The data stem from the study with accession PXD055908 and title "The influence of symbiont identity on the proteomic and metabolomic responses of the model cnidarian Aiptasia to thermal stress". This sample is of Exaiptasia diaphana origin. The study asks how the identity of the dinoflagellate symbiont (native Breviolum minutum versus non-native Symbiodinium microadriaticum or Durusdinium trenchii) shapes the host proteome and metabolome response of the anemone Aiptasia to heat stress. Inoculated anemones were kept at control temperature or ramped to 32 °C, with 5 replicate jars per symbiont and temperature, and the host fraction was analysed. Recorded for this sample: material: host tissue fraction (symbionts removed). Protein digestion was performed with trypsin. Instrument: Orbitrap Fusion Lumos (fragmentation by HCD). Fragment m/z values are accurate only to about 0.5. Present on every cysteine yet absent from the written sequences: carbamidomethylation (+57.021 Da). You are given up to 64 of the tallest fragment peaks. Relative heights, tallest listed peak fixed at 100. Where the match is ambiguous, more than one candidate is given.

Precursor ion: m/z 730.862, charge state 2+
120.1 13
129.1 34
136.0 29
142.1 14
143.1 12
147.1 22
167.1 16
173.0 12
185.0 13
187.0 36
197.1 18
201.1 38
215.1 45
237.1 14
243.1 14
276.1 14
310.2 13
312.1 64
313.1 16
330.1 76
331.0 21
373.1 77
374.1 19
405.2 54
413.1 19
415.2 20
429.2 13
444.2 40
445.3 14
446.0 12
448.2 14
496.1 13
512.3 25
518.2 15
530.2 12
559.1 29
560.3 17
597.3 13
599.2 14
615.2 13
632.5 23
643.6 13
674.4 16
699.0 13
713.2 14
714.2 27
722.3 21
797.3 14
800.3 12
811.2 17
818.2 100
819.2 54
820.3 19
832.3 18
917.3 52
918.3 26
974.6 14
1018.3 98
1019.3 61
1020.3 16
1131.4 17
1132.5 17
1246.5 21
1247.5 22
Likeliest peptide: ITDITVSGDDAPEK (0.99)
Modified residues: none; Formula: C61H101N15O26; Share of listed intensity explained: 60%; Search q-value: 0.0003; Protein match: Uncharacterized protein (A0A913X6W1); Protein positions: 134-147; Taxon: Exaiptasia diaphana; Measured neutral mass: 1459.709 Da
What each peak is: 129.1 y1-H2O, 147.1 y1, 187.0 a2, 197.1 b2-H2O, 215.1 b2, 276.1 y2, 312.1 b3-H2O, 330.1 b3, 373.1 y3, 374.1 y3 M+1, 415.2 a4, 444.2 y4, 445.3 y4 M+1, 559.1 y5, 674.4 y13++ or y6, 713.2 y7-H2O, 714.2 y7-NH3, 800.3 y8-H2O, 818.2 y8, 819.2 y8 M+1, 917.3 y9, 918.3 y9 M+1, 1018.3 y10, 1019.3 y10 M+1, 1131.4 y11, 1246.5 y12